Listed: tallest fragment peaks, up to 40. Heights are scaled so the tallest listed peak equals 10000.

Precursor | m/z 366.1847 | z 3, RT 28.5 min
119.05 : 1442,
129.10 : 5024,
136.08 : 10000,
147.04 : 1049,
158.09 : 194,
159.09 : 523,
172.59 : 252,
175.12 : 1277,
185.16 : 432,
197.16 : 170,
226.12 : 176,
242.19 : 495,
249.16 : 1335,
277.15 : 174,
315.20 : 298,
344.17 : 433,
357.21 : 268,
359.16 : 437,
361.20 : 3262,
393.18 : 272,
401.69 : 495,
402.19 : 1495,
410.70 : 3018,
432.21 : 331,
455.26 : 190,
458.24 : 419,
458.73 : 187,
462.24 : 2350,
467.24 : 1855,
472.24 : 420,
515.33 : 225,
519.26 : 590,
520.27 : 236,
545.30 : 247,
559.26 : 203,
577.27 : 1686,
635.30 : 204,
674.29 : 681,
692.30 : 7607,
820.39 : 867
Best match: YLKN[+0.9840]DTWR
ID confidence: confident, 99%
PTMs: deamidation on N4; Monoisotopic mass: 1095.5349 Da; Matched intensity: 78%; Cleavages seen: 7 of 7; Protein: Chymotrypsin-C (CTRC, Q99895); Observed mass: 1095.532 Da
Peaks accounted for:
mz,ion
136.08,imm Y
158.09,y1-NH3
159.09,imm W
172.59,y2-NH3++
175.12,y1
242.19,internal LK
249.16,a2
277.15,b2
344.17,y2-NH3
357.21,internal LKN[+0.9840]
359.16,internal KN[+0.9840]D
361.20,y2
401.69,y6-H2O++
402.19,y6-NH3++
410.70,y6++
458.24,y7-H2O++
458.73,y7-NH3++
462.24,y3
467.24,y7++
559.26,y4-H2O
577.27,y4
635.30,b5
674.29,y5-H2O
692.30,y5
820.39,y6

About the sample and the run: Species: Homo sapiens. The data were collected using HCD fragmentation.